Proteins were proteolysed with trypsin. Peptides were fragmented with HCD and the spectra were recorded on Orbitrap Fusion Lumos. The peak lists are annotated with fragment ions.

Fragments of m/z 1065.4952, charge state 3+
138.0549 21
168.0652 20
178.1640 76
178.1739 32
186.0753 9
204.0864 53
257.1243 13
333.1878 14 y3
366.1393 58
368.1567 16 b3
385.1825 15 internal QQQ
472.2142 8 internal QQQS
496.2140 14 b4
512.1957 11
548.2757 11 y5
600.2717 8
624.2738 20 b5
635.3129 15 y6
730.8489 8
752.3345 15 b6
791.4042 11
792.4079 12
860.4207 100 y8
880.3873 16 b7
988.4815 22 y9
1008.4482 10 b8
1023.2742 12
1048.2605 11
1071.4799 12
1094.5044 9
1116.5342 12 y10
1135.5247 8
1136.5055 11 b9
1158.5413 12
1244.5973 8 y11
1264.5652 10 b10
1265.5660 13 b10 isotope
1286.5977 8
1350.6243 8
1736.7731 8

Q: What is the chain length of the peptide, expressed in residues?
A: The peptide has 27 residues.

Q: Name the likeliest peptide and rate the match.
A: (-17.03)-QQQQQQQQQQSQQQSQQQQPQSSQGTR
Confidence: very high